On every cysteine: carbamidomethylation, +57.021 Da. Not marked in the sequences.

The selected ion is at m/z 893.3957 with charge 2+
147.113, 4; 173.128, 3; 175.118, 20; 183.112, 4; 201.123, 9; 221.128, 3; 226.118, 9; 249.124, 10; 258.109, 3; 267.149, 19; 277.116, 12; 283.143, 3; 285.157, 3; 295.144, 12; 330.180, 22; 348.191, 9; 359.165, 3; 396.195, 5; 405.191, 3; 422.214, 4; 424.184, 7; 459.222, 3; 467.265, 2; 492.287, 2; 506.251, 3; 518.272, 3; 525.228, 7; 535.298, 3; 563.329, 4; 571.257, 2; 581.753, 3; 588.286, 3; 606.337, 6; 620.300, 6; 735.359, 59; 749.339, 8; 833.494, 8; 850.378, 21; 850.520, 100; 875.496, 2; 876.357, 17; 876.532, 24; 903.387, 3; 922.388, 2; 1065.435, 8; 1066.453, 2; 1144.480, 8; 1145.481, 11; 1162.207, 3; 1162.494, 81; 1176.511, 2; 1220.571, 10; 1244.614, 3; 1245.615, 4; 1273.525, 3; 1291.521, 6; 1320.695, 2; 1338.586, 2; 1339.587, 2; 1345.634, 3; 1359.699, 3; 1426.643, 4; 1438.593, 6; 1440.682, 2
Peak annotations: 147.113 -> y1 +K; 506.251 -> y5; 620.300 -> y6 +N; 749.339 -> y7 +E; 1065.435 -> y11; 1162.494 -> y12 +P; 581.753 -> y12^2+; 1291.521 -> y13 +E; 201.123 -> b2 +VT; 348.191 -> b3 +F; 1438.593 -> b14; 903.387 -> y9-H2O; 1144.480 -> y12-H2O; 1145.481 -> y12-NH3; 1273.525 -> y13-H2O; 183.112 -> b2-H2O; 330.180 -> b3-H2O; 173.128 -> a2; 424.184 -> FFE internal
Potential peptides:
* VTFFEPGSGDENGTSNK	0.99
Chemical formula: C76H112N20O30
Calculated mass: 1784.7853 Da
Species: Homo sapiens
Measured neutral mass: 1784.777 Da
Order taken from the database: V1-T2, G7-D10, G13-T14, S15-N16

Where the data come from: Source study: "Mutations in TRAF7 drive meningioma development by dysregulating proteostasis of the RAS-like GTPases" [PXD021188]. The sample analysed here came from Homo sapiens. The study asks how loss of the E3 ubiquitin ligase TRAF7, mutated in meningioma, rewires the proteome of primary meningeal cells. These shotgun proteome runs likely compare TRAF7 knockdown (shTRAF7) with GFP control knockdown (shGFP), in triplicate. The sample: material: primary meningeal cells; extract: tryptic digest, total proteome. Protease: trypsin. Instrument used: Q Exactive HF.